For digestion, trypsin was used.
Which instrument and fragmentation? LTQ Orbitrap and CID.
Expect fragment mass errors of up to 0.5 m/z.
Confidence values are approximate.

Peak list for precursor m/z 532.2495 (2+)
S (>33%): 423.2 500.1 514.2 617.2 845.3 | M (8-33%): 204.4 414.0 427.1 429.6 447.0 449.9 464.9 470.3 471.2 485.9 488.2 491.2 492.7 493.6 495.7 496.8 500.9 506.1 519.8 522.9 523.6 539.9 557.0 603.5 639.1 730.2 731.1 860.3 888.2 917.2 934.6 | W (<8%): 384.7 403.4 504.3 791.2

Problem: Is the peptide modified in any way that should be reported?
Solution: Yes; oxidation on M5.

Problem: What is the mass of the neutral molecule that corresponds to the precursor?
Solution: 1062.484 Da, calculated as (m/z − 1.00728) × 2.

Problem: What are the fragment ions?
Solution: 423.2: y7++ | 447.0: b4 | 470.3: y4 | 617.2: y5 | 730.2: y6 | 845.3: y7 | 860.3: b7 | 917.2: b8

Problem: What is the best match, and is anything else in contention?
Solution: AFDLM(+15.99)HEGK
Match probability: 99%

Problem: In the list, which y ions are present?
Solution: y4, y5, y6 and y7.

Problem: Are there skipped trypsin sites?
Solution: No missed cleavages.

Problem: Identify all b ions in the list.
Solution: b4, b7 and b8.